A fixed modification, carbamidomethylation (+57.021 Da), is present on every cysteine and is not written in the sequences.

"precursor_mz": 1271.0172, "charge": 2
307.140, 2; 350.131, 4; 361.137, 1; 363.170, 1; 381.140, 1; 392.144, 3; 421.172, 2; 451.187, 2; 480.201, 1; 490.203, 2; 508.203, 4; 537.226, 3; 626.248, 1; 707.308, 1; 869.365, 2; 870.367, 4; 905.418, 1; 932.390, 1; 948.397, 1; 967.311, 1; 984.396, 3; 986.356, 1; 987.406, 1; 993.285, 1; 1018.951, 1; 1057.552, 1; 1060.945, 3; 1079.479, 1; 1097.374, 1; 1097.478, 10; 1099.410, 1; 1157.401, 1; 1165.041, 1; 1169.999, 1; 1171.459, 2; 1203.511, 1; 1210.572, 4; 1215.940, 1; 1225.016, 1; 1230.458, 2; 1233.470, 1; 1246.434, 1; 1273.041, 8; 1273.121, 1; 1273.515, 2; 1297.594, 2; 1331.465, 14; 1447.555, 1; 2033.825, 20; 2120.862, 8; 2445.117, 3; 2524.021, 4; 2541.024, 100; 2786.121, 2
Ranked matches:
1. SDFASPTYDLISSGCCQDETCK, 0.99
Chemical formula: C103H157N27O42S3
Theoretical neutral mass: 2540.0142 Da
Cleavages seen: 12 of 21
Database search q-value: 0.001
Protein match: CUB and zona pellucida-like domain-containing protein 1 (Cuzd1, P70412)
Species: Mus musculus
Precursor neutral mass: 2540.020 Da
Order not fixed by the main ion series: S1-D2, P6-Y8, G14-D18, E19-T20, C21-K22
Fragment annotation:
307.140, 2 [y2]; 350.131, 4 [b3]; 361.137, 1 [?]; 363.170, 1 [?]; 381.140, 1 [?]; 392.144, 3 [?]; 421.172, 2 [b4]; 451.187, 2 [?]; 480.201, 1 [?]; 490.203, 2 [?]; 508.203, 4 [b5]; 537.226, 3 [y4]; 626.248, 1 [?]; 707.308, 1 [?]; 869.365, 2 [b8]; 870.367, 4 [?]; 905.418, 1 [?]; 932.390, 1 [?]; 948.397, 1 [?]; 967.311, 1 [?]; 984.396, 3 [b9]; 986.356, 1 [?]; 987.406, 1 [?]; 993.285, 1 [?]; 1018.951, 1 [?]; 1057.552, 1 [?]; 1060.945, 3 [y18^2]; 1079.479, 1 [b10-18]; 1097.374, 1 [?]; 1097.478, 10 [b10]; 1099.410, 1 [?]; 1157.401, 1 [y9]; 1165.041, 1 [?]; 1169.999, 1 [y20^2]; 1171.459, 2 [?]; 1203.511, 1 [?]; 1210.572, 4 [b11]; 1215.940, 1 [?]; 1225.016, 1 [?]; 1230.458, 2 [?]; 1233.470, 1 [?]; 1246.434, 1 [?]; 1273.041, 8 [?]; 1273.121, 1 [?]; 1273.515, 2 [?]; 1297.594, 2 [b12]; 1331.465, 14 [y11]; 1447.555, 1 [?]; 2033.825, 20 [y17]; 2120.862, 8 [y18]; 2445.117, 3 [?]; 2524.021, 4 [?]; 2541.024, 100 [prec]; 2786.121, 2 [?]

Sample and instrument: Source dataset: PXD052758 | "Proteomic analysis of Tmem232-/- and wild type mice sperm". The biological material was derived from Mus musculus. Recorded for this sample: material: sperm from caudal epididymis; time: 8 weeks old; multiplexed genotypes: Tmem232 knockout and wild type. Digestion was done with trypsin. Recorded on timsTOF Pro. The software merged each recognised isotope cluster into one peak at charge 1.